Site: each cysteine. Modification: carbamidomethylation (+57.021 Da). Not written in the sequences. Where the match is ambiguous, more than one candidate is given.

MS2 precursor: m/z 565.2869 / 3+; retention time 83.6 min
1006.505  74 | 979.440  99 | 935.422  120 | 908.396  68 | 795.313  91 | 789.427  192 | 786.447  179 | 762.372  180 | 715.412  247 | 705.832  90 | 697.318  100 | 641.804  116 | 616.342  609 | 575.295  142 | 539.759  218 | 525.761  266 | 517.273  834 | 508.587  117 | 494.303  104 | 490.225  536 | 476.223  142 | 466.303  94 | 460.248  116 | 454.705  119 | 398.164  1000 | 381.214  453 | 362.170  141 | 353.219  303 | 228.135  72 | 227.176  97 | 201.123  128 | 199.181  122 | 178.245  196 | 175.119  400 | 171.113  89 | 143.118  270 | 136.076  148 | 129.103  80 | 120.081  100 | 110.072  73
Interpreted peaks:
y1 175.12
y4 460.25
y5 517.27
y6 616.34
y7 715.41
y8 786.45
y12++ 641.80
y13++ 705.83
y14++ 762.37
y14+++ 508.59
b2 171.11
b7 795.31
b8 908.40
b9 979.44
y13-NH3++ 697.32
a2 143.12
internal LL-CO 199.18
internal LL 227.18
internal VGA 228.14
Call: GLLQTEDIAVVGAVDR with a calcium ion in place of two protons (+37.947 Da); the site is not settled
ID confidence: fairly high, 90%

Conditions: This sample is of Moorella thermoacetica ATCC 39073 origin. Sample conditions: strain: ATCC 39073. The enzyme used for digestion was trypsin. The instrument was Orbitrap Fusion Lumos, and the fragmentation method was HCD.